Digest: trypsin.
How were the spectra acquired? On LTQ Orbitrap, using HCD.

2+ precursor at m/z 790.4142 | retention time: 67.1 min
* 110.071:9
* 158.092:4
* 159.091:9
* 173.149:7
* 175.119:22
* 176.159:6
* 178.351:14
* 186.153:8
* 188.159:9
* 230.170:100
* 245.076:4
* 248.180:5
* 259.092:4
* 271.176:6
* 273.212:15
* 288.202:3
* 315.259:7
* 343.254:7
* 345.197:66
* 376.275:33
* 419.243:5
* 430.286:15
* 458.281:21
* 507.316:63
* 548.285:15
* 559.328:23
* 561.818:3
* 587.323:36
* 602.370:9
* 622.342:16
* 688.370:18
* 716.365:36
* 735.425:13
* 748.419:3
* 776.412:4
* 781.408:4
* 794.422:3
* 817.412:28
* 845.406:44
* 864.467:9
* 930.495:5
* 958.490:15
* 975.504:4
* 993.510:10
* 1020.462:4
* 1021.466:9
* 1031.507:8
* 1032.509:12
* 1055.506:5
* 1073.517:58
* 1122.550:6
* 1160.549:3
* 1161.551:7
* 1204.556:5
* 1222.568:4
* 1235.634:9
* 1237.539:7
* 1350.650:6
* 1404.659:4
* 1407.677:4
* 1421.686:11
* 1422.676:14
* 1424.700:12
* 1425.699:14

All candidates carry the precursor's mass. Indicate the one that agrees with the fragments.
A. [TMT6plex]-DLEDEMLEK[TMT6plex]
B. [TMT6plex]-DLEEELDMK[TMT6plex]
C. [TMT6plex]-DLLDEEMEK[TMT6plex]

B, sequence [TMT6plex]-DLEEELDMK[TMT6plex].

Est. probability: 99%
Matched peaks:
intact tag: 230.170
internal EE: 259.092
b1: 345.197
y1: 376.275
a2: 430.286
b2: 458.281
y2: 507.316
a3: 559.328
b3: 587.323
y3: 622.342
a4: 688.370
b4: 716.365
y4: 735.425
parent-H2O²⁺: 781.408
a5: 817.412
b5: 845.406
y5: 864.467
a6: 930.495
b6: 958.490
y6-H2O: 975.504
y6: 993.510
b7-H2O: 1055.506
b7: 1073.517
y7: 1122.550
b8: 1204.556
y8: 1235.634